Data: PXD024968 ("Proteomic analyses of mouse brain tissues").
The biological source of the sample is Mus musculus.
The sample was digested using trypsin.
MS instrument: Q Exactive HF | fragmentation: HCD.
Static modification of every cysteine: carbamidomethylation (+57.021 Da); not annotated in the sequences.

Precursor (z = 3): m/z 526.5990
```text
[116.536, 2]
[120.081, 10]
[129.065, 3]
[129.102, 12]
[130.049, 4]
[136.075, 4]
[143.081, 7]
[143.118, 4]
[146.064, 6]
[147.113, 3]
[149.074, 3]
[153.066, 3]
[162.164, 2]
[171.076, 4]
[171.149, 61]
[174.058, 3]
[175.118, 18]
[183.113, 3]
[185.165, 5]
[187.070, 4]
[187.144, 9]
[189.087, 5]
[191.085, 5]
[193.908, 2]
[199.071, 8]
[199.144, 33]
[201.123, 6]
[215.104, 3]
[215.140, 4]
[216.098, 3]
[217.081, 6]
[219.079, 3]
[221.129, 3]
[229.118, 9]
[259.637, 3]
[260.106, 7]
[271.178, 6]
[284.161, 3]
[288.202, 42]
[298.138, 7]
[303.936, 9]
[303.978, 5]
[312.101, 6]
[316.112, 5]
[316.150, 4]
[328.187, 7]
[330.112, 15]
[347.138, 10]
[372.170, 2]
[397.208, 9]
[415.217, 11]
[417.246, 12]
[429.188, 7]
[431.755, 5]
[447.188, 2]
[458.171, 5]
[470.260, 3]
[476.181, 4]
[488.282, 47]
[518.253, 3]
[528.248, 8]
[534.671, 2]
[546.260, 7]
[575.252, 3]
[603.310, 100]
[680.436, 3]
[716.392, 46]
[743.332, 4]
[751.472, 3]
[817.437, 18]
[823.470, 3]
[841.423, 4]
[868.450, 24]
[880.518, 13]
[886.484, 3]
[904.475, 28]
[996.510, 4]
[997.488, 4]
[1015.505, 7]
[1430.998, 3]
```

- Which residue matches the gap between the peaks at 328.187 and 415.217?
  Subtraction gives 87.030, which matches the residue mass of serine (S) (87.032).

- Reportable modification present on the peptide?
  No, nothing to report.

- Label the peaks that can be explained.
  175.12	y1
288.20	y2
417.25	y3
488.28	y4
603.31	y5
716.39	y6
817.44	y7
904.48	y8
199.14	b2
328.19	b3
415.22	b4
546.26	b5
271.18	y2-NH3
1015.51	y9-NH3
397.21	b4-H2O
528.25	b5-H2O
743.33	b7-H2O
171.15	a2
171.08	internal-ST-H2O
187.07	internal-DA
187.14	internal-TL-CO
189.09	internal-ST
191.09	internal-SM-CO
199.07	internal-ES-H2O
201.12	internal-VE-CO
215.14	internal-TL
216.10	internal-QS
217.08	internal-ES
219.08	internal-SM
229.12	internal-VE
260.11	internal-MQ
298.14	internal-VES-H2O
316.11	internal-DAE
316.15	internal-VES
347.14	internal-SMQ
447.19	internal-VESM
476.18	internal-ESMQ

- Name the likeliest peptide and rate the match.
  VVESMQSTLDAEIR
How sure: near certain

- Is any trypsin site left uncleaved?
  No, none.